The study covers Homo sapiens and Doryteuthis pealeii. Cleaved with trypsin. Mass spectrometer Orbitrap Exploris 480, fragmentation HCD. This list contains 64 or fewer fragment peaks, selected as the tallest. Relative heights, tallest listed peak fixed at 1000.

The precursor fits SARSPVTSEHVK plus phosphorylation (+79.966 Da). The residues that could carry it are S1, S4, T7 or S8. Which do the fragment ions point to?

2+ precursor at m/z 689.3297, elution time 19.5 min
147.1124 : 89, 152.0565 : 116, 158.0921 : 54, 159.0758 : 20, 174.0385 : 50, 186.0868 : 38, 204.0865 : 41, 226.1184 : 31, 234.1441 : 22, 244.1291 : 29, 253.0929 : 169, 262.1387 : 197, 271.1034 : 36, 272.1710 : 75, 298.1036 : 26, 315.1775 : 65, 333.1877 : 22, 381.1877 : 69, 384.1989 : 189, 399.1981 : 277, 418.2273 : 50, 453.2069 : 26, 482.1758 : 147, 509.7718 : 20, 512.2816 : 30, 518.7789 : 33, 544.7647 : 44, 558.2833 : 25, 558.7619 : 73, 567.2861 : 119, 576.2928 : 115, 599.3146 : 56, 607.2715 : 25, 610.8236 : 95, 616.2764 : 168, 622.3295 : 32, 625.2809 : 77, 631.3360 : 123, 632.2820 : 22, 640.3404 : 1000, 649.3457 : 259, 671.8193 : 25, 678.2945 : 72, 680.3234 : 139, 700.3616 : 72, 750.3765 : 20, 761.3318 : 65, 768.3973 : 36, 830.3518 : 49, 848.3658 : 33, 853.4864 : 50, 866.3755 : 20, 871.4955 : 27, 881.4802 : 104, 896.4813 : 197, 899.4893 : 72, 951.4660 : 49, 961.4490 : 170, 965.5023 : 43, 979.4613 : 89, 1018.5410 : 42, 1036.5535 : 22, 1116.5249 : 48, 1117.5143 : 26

Supporting ion data: b2 at 159.0758 and b3 at 315.1775. Fit: S4, not S1. Putting the modification on S4 matches b4 at 482.1758, b6 at 678.2945 and y8 at 896.4813; putting it on T7 does not. ion(s): b4 at 482.1758, b6 at 678.2945 and y8 at 896.4813 | fits: S4 | does not fit: S8. The site of modification is S4; the peptide is SARS(ph)PVTSEHVK.

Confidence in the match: 99%
Peak labels:
parent-H3PO4²⁺ 640.34
y8 896.48
b4-H3PO4 384.20
b11²⁺ 616.28
b4 482.18
parent-H2O²⁺ 680.32
b11-H3PO4²⁺ 567.29
y1 147.11
b6 678.29
y6 700.36
b3 315.18
b7-H2O 761.33
y5 599.31
y9-H3PO4 965.50
b8-H3PO4 768.40
b8-H2O 848.37
y4 512.28
internal-SEHV 453.21
b11-H2O²⁺ 607.27
b8 866.38
b2 159.08